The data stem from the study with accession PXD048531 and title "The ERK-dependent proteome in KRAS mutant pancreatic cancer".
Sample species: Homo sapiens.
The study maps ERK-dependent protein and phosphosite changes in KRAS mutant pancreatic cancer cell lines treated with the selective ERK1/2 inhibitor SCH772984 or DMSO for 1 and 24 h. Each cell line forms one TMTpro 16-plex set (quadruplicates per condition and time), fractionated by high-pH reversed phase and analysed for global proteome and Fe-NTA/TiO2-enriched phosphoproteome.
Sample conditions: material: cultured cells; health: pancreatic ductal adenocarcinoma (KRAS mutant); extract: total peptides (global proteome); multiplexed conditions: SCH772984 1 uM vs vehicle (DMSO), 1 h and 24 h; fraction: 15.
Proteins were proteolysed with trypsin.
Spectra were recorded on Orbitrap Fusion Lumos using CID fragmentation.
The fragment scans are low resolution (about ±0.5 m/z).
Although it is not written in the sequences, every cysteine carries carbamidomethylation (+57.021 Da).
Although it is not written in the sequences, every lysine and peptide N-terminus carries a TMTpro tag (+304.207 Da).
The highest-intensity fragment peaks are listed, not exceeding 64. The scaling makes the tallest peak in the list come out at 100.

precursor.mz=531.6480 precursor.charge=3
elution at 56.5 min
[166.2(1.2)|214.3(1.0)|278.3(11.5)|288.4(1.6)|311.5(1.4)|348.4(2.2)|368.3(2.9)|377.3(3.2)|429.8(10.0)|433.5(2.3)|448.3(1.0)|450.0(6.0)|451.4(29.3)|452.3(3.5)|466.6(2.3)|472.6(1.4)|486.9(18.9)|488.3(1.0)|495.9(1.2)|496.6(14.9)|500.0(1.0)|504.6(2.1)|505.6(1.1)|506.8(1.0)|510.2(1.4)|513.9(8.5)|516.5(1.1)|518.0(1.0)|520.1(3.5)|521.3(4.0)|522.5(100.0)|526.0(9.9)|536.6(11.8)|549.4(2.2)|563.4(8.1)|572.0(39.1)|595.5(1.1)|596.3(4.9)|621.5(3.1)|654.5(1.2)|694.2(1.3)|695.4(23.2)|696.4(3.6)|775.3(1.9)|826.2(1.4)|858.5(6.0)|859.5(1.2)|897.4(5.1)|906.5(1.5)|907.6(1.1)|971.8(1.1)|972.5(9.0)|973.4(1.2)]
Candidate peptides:
1. QYVYNVAK | 99%
Chemical formula: C62[13C]14H119N13[15N]4O19; Bonds covered: 6 of 7; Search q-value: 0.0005; Protein: Isovaleryl-CoA dehydrogenase, mitochondrial (IVD, P26440); Position in protein: 341-348; Precursor neutral mass: 1591.922 Da
What each peak is: 368.3 is y4++ | 429.8 is b4++ | 450.0 is y5++ | 451.4 is y1 | 452.3 is y1 isotope | 486.9 is b5++ | 522.5 is y2 | 526.0 is precursor-H2O+++ | 536.6 is b6++ | 572.0 is b7++ | 596.3 is b2 | 621.5 is y3 | 695.4 is b3 | 696.4 is b3 isotope | 858.5 is b4 | 859.5 is b4 isotope | 972.5 is b5 | 973.4 is b5 isotope